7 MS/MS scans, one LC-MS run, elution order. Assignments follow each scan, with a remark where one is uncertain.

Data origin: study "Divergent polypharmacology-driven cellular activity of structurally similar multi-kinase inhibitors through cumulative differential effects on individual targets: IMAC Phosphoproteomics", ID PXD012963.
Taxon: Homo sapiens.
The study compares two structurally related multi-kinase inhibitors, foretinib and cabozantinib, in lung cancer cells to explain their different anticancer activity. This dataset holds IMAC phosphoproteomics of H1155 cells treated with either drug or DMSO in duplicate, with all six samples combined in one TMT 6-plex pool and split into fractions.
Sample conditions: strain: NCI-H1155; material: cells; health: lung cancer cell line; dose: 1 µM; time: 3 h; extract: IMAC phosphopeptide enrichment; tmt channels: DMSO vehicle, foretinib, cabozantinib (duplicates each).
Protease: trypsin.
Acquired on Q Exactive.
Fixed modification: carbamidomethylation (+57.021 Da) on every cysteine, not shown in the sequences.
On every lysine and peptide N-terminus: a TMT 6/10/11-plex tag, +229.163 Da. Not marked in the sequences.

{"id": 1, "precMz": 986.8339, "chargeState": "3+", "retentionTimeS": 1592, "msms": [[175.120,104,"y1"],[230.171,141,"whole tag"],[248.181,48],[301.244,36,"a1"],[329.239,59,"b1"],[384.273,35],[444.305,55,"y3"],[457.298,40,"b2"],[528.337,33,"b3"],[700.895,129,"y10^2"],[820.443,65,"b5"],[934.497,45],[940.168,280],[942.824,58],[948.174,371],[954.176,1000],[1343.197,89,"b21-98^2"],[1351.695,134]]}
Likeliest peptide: VQAYEEPSVASS[Phospho]PNGKESDLRR isolated at M+1 (confidence 65%); or VQAYEEPS[Phospho]VASSPNGKESDLRR isolated at M+1 (confidence 10%); or VQAYEEPSVAS[Phospho]SPNGKESDLRR isolated at M+1 (confidence 10%)
Source protein: Ribonucleases P/MRP protein subunit POP1 (POP1, Q99575)
Protein's organism: Homo sapiens
Precursor neutral mass: 2957.480 Da (M+1 peak)

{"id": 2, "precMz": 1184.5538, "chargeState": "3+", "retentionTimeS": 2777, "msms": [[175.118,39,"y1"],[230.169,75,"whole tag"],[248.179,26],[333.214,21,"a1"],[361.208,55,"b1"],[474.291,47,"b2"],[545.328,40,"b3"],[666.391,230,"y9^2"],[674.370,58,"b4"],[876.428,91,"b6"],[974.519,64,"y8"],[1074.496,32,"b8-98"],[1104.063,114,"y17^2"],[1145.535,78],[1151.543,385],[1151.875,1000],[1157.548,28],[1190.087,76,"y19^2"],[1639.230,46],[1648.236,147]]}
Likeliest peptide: MLAESDES[Phospho]GDEESVSQTDKTELQNTLR isolated at M+1 (confidence 85%); or something unlisted (confidence 15%)
Mods: phosphorylation on S8
Bonds covered: 10 of 26
Source protein: Oxysterol-binding protein 1 (OSBP, P22059)
Protein's organism: Homo sapiens
Precursor neutral mass: 3550.640 Da (M+1 peak)

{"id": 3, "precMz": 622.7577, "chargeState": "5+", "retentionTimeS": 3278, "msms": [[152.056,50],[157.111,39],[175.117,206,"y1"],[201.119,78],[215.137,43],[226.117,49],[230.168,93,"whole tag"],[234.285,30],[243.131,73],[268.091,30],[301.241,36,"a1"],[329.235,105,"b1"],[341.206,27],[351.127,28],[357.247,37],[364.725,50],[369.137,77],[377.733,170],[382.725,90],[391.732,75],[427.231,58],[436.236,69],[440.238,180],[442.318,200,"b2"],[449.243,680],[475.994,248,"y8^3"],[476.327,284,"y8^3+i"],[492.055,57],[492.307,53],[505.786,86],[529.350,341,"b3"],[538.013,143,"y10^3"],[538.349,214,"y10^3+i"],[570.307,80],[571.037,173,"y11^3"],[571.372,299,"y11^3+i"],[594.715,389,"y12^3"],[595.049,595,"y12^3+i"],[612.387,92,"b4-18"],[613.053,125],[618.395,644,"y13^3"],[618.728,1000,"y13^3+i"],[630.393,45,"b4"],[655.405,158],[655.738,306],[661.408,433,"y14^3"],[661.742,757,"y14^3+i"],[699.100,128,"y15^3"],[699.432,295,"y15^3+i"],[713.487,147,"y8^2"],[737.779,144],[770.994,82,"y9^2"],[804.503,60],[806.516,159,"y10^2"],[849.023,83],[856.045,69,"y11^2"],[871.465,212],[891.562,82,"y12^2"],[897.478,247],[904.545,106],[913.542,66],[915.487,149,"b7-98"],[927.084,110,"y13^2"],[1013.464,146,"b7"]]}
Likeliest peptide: VLSTS[Phospho]TDLEAAVADALKKPVRR isolated at M+2 (confidence 55%); or VLSTST[Phospho]DLEAAVADALKKPVRR isolated at M+2 (confidence 35%)
Source protein: CLIP-associating protein 1 (CLASP1, Q7Z460)
Protein's organism: Homo sapiens
Precursor neutral mass: 3108.752 Da (M+2 peak)

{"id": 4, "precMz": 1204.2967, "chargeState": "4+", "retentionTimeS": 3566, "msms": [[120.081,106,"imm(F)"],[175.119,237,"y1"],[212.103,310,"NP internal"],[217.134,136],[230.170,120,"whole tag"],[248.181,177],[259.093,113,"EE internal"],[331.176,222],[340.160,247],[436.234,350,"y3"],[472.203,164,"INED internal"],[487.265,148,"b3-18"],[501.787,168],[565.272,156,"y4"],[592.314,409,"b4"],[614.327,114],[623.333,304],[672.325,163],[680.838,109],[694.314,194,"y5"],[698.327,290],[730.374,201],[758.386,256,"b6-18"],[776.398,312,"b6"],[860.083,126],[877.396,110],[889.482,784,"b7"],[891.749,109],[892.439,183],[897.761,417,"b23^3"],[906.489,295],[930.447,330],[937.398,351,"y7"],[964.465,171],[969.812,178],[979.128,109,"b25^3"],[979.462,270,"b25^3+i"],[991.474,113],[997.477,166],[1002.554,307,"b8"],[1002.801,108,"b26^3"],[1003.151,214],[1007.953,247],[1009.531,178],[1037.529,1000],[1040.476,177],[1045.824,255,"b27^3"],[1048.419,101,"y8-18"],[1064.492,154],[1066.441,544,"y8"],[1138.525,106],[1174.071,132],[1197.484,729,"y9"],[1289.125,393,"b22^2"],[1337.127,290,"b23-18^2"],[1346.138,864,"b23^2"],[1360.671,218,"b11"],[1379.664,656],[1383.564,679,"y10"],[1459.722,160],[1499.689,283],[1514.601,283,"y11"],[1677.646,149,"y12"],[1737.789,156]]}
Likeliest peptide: SSTSPSIINEDVIINGHSHEDDNPFAEYMWMENEEEFNR isolated at M+2 (confidence 98%)
Mods: only the fixed ones
Bonds covered: 19 of 38
Source protein: Polyadenylate-binding protein-interacting protein 2 (PAIP2, Q9BPZ3)
Protein's organism: Homo sapiens
Precursor neutral mass: 4813.158 Da (M+2 peak)

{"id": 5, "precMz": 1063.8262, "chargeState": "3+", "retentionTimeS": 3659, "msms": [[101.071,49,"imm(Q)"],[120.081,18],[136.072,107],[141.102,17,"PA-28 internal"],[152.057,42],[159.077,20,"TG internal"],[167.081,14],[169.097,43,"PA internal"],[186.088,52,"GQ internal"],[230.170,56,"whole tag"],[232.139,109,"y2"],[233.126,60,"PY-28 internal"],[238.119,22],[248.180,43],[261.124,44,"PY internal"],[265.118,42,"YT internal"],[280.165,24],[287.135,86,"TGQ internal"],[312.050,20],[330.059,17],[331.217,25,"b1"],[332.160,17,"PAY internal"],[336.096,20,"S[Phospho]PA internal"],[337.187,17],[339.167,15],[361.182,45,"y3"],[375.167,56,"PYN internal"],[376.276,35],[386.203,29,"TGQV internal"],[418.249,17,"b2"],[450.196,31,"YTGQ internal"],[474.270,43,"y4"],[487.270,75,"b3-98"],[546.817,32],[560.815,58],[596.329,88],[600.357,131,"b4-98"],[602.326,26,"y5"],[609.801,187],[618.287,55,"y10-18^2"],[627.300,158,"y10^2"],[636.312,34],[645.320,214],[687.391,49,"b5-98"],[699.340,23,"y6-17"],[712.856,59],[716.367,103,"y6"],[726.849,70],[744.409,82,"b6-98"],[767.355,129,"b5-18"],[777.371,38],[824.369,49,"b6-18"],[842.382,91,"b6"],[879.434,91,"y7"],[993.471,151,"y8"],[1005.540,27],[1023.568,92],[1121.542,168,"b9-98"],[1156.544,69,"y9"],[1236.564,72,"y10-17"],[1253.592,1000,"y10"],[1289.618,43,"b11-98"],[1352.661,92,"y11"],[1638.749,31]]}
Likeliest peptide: TSS[Phospho]ISGPLS[Phospho]PAYTGQVPYNYNQLEGR isolated at M+1 (confidence 90%)
Mods: phosphorylation on S3 and phosphorylation on S9
Bonds covered: 13 of 25
Source protein: Isoform 2 of Spectrin beta chain, non-erythrocytic 1 (SPTBN1, Q01082-3)
Protein's organism: Homo sapiens
Precursor neutral mass: 3188.457 Da (M+1 peak)

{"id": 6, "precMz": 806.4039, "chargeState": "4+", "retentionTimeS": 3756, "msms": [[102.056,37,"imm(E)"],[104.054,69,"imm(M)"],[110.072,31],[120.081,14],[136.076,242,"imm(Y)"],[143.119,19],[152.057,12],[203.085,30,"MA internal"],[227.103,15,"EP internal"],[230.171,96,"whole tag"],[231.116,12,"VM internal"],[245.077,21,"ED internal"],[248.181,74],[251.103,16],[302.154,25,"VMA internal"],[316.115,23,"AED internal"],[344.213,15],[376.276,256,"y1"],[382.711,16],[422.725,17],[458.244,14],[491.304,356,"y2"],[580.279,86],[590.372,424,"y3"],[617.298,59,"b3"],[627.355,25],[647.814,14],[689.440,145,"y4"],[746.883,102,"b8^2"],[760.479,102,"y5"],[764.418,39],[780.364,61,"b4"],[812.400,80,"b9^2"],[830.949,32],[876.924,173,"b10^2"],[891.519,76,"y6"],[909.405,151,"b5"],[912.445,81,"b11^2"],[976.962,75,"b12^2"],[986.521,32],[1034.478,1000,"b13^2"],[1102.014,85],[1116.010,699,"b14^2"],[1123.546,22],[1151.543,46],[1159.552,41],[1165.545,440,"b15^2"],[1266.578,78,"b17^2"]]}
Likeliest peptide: EEEYEPEKMEAEDYVMAVVDK isolated at M+2 (confidence 99%)
Mods: only the fixed ones
Bonds covered: 16 of 20
Source protein: Microtubule-associated protein 1B (MAP1B, P46821)
Protein's organism: Homo sapiens
Precursor neutral mass: 3221.586 Da (M+2 peak)

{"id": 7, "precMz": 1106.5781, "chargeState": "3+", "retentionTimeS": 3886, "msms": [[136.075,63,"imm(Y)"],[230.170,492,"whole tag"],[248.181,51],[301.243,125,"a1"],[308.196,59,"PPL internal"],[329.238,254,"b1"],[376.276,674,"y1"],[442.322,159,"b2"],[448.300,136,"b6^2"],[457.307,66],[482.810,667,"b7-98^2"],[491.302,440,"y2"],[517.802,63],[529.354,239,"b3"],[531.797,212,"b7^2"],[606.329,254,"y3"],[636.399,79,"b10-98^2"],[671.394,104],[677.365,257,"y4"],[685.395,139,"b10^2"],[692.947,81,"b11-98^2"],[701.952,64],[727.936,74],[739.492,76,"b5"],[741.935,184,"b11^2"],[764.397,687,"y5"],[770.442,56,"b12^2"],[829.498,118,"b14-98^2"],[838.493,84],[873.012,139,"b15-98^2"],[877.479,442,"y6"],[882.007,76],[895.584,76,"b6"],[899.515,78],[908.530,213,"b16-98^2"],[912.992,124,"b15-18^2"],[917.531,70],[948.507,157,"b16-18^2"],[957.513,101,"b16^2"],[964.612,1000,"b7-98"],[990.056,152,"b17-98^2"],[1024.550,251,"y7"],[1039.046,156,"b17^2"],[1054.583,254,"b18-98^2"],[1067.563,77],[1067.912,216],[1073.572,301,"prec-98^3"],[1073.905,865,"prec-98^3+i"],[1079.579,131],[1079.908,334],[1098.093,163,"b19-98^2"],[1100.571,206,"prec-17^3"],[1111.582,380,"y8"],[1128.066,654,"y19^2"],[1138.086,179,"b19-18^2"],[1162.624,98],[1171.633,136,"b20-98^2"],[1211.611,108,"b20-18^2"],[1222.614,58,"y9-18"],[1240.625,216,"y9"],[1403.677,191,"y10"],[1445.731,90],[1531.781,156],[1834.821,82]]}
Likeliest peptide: VLSPLRS[Phospho]PPLIGSESAYESFLSADDK isolated at M+1 (confidence 99%)
Mods: phosphorylation on S7
Bonds covered: 19 of 25
Source protein: Microtubule-associated protein 1B (MAP1B, P46821)
Protein's organism: Homo sapiens
Precursor neutral mass: 3316.712 Da (M+1 peak)